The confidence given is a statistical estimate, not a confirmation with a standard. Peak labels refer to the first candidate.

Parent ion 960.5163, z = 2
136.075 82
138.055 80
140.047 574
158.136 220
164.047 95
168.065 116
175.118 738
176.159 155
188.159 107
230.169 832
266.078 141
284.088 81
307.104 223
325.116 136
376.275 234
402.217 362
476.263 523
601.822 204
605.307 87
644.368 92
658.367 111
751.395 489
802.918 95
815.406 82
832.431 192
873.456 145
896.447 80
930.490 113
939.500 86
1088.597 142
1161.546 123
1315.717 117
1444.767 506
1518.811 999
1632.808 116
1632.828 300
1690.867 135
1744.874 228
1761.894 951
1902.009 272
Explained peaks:
* 175.118 = y1 +R
* 476.263 = y4 +GMI
* 605.307 = y5 +E
* 832.431 = y7 +NI
* 1161.546 = y10 +AEE
* 1518.811 = y11 +K[TMT6plex]
* 402.217 = b2 +[TMT6plex]-GD
* 1088.597 = b6
* 601.822 = b7²⁺ +N
* 1315.717 = b8 +I
* 658.367 = b8²⁺
* 1444.767 = b9 +E
* 751.395 = b10²⁺ +G
* 1632.828 = b11 +M
* 873.456 = b12²⁺ +I
* 815.406 = y7-NH3
* 230.169 = tag ion
Sequence: [TMT6plex]-GDK[TMT6plex]AEENIEGMIR
How sure: secure, 99%
Other candidates: n/a
Modified residues: a TMT 6/10/11-plex tag on the N-terminus and a TMT 6/10/11-plex tag on K3; Calculated mass: 1919.0188 Da; Mass error: -0.4 ppm; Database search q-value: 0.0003; From protein: Uncharacterized protein (NEMVEDRAFT_v1g63023, A7RM94); Location: 32-44; Organism: Nematostella vectensis; Observed mass: 1919.018 Da; Order not shown by the fragments: G1-D2, A4-E6

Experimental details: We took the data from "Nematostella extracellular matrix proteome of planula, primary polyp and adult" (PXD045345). Taxonomy: Nematostella vectensis. Recorded for this sample: material: decellularized mesoglea (extracellular matrix). The enzyme used for digestion was trypsin. The experiment used Q Exactive as its mass spectrometer.